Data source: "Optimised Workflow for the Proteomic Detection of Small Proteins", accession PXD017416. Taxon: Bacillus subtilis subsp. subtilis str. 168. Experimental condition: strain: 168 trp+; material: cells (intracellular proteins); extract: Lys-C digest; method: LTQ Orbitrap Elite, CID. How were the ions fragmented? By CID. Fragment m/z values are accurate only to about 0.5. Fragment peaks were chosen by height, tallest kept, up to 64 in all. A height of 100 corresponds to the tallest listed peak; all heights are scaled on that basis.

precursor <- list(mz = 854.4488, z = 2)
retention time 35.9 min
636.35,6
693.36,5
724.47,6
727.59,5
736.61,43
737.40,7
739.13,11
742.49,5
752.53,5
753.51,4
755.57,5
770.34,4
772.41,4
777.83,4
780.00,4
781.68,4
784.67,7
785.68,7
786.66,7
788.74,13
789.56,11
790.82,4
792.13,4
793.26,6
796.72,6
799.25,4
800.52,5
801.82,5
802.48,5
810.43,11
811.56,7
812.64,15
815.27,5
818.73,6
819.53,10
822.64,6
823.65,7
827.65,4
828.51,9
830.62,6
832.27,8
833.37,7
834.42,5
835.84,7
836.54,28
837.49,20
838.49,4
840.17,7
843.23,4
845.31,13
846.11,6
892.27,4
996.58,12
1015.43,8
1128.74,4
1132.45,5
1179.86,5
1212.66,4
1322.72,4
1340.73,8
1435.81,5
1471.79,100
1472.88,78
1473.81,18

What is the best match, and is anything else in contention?
HVPVFISEDMVGHKL - 98%

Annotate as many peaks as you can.
ion	m/z
b6	693.36
y13^2	736.61
p-H2O^2	845.31
a9	996.58
y9	1015.43
y13	1471.79
y13 isotope	1472.88